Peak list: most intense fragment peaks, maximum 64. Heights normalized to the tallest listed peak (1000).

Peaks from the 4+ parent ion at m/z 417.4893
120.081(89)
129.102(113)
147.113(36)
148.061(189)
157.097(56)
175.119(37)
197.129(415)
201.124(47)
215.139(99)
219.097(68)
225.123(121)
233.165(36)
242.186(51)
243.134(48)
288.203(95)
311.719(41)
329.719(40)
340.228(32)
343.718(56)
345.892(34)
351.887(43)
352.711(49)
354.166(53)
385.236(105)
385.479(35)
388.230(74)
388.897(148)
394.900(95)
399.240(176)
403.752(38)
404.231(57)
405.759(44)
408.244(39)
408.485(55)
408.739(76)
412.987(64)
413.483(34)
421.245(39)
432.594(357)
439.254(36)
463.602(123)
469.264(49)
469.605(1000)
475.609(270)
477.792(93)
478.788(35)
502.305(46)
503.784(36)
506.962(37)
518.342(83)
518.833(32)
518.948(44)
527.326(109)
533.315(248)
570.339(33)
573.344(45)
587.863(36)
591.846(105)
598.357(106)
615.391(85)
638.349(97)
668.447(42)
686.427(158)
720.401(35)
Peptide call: ELELEVLKHTQSIK
Estimated probability: 99%
Modifications: none
Error: -1.2 ppm
Matched intensity: 28%
Cleavages seen: 7 of 13
Annotated peaks:
- y1-18, 129.102
- y1, 147.113
- a2, 215.139
- b2-18, 225.123
- y2-18, 242.186
- b2, 243.134
- y9^3, 351.887
- b3-18, 354.166
- y10^3, 394.900
- parent-18^4, 412.987
- y7^2, 421.245
- y11^3, 432.594
- b8-17^2, 469.264
- y12^3, 475.609
- y8^2, 477.792
- y9^2, 527.326
- y10^2, 591.846

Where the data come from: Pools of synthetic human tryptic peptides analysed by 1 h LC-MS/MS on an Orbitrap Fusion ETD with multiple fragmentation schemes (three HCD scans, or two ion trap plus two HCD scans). Experimental condition: run type: standard. Fragmentation by HCD. These are synthetic peptides, not a digest.